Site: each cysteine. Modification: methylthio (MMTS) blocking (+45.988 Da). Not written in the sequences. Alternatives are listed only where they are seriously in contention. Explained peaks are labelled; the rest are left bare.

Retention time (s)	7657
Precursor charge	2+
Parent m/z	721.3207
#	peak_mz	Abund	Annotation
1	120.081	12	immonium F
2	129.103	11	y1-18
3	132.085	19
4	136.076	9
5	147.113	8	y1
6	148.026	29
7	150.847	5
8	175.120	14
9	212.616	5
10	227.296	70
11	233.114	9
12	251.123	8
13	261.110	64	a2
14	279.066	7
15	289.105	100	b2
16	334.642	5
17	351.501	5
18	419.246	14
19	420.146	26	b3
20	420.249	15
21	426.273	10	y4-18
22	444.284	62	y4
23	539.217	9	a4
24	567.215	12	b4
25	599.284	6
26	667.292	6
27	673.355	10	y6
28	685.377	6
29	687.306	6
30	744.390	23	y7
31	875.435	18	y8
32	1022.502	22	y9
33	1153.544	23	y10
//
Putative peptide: (+26.02)-ICMFMANDPTVK
Confidence: 90%
Mods: an acetaldehyde adduct on the N-terminus; Precursor error: -0.4 ppm; Cleavages seen: 7 of 11; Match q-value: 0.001; Neutral mass: 1440.627 Da; Residues the ladder does not order: I1-C2, N7-D8, P9-V11

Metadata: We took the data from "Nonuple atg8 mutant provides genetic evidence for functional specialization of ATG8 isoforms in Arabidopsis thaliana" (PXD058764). This sample is of Arabidopsis thaliana origin. Conditions of this sample: strain: Col-0; material: seedlings, 7-day-old; extract: streptavidin pull-down of biotinylated proteins, on-bead trypsin digest. The digest was prepared with trypsin. Which instrument and fragmentation? Orbitrap Exploris 480 and HCD.